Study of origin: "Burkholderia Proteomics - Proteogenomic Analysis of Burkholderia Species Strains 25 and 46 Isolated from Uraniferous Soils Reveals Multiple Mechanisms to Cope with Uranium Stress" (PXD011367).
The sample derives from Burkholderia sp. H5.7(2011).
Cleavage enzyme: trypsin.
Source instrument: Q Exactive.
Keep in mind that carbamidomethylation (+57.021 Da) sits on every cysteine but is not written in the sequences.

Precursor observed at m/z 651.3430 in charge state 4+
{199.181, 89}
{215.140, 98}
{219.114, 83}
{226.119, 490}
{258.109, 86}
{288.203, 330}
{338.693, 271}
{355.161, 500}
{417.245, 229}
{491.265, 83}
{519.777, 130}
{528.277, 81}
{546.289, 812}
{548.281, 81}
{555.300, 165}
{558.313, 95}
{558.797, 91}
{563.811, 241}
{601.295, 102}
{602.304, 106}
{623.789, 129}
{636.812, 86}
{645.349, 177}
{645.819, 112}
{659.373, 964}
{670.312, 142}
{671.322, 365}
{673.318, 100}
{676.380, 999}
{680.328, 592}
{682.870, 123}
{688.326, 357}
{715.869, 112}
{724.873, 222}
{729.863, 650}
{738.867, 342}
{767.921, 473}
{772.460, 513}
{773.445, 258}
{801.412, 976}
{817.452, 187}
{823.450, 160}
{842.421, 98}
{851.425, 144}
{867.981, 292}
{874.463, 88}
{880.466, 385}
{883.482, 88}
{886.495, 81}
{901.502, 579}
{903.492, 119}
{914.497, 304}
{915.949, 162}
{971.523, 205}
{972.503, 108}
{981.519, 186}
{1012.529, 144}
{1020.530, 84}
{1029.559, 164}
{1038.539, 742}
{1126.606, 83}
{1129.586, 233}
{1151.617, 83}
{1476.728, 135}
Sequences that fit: {"IPNTHLVM(+15.99)HGSSSVPQELLEEIR": "very high"}
Mods: oxidation on M8 | Elemental formula: C112H184N32O37S | Calculated monoisotopic mass: 2601.3221 Da | Precursor error: +8.0 ppm | Intensity explained: 55% | Bond coverage: 12 of 22 | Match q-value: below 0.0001 | Measured neutral mass: 2601.343 Da | Order taken from the database: I1-H5, V7-S11, S13-V14, I22-R23
Peak assignments:
288.203: y2
417.245: y3
546.289: y4
659.373: y5
772.460: y6
901.502: y7
1029.559: y8
1126.606: y9
563.811: y9^2
1020.530: y18^2
676.380: b6
338.693: b6^2
602.304: b11^2
645.819: b12^2
1476.728: b14
738.867: b14^2
851.425: b16^2
915.949: b17^2
528.277: y4-H2O
883.482: y7-H2O
1012.529: y8-NH3
555.300: y9-NH3^2
636.812: b12-H2O^2
680.328: b13-H2O^2
729.863: b14-H2O^2
842.421: b16-H2O^2
226.119: internal PQ
258.109: internal QE
355.161: internal PQE